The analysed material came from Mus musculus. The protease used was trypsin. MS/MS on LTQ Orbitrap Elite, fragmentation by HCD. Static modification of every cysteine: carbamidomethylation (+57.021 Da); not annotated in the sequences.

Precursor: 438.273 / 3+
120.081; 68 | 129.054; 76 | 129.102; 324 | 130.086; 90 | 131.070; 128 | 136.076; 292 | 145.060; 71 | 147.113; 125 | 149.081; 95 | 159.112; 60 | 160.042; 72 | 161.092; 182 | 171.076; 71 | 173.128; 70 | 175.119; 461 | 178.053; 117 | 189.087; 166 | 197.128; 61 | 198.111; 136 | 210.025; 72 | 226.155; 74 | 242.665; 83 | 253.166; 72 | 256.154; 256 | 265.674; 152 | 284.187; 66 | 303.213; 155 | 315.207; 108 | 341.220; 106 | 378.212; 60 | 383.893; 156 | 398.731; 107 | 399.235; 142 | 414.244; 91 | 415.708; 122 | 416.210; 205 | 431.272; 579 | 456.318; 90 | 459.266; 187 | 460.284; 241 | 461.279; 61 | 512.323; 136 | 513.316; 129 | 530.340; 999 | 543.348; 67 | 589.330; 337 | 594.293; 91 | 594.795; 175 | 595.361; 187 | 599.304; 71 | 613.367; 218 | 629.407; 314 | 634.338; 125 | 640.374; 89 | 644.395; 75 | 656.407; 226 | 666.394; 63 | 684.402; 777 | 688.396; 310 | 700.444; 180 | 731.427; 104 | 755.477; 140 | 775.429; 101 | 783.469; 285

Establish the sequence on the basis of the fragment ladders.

The 3+ precursor ion, m/z 438.273, has neutral mass 1311.797 Da.

Beginning at water plus a proton (19.018), read the y ions from the C-terminus:
y1 175.119: +156.101 = R
y2 303.213: +128.094 = K
y3 431.272: +128.059 = Q
y4 530.340: +99.068 = V
y5 629.407: +99.067 = V
y6 700.444: +71.037 = A
Difference between MH+ and the last y ion: 612.36 = an unread stretch

The b-ion series, read from the N-terminus, with a start of 1.007 (one proton):
b ion 399.235: +398.228 = an unread stretch
b ion 512.323: +113.088 = L/I
b ion 613.367: +101.044 = T
b ion 684.402: +71.035 = A
b ion 783.469: +99.067 = V

Reading, N- to C-terminus: [398.228]LTAVVQKR (unresolved stretches are given as masses). Read L as L or I.

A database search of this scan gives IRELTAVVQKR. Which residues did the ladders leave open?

398.228 Da is IRE, whose residues add up to 398.228.
Calculated mass 1311.799 Da; observed 1311.797 Da.

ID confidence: secure
Identified fragments:
175.119	y1
253.166	b2-NH3
265.674	y4^2
303.213	y2
315.207	y5^2
399.235	b3
414.244	y3-NH3
431.272	y3
512.323	b4
513.316	y4-NH3
530.340	y4
595.361	b5-H2O
613.367	b5
629.407	y5
656.407	a6
666.394	b6-H2O
684.402	b6
700.444	y6
755.477	a7
783.469	b7